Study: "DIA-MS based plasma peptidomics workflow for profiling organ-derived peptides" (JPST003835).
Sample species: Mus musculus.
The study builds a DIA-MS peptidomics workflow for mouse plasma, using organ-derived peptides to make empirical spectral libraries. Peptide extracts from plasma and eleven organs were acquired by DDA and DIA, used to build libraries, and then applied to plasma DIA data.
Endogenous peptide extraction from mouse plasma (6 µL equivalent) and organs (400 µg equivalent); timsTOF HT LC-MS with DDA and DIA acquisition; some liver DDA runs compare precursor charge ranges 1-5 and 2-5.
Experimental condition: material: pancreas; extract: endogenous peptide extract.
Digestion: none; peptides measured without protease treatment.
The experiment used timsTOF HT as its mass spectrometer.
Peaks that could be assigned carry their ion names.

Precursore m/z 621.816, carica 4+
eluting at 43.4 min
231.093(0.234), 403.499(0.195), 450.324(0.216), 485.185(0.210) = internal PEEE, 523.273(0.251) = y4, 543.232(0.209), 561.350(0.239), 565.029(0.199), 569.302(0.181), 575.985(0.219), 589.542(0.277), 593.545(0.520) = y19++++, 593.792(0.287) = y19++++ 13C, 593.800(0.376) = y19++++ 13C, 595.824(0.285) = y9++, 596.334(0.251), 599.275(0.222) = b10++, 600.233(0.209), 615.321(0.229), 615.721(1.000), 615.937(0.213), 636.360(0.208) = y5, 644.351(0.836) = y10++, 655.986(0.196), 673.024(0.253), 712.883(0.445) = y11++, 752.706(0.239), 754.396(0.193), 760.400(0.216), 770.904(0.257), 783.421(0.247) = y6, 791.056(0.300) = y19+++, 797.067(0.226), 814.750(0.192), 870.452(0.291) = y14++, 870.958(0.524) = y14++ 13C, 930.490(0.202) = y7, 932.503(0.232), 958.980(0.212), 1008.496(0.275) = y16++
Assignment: LPEEEFTVDHPFIFFIRHNP
Confidence: 99%
Formula: C119H166N28O31; Calculated mass: 2483.2274 Da; Matched intensity: 47%; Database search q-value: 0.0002; From protein: Leukocyte elastase inhibitor A (Serpinb1a, Q9D154); Taxon: Mus musculus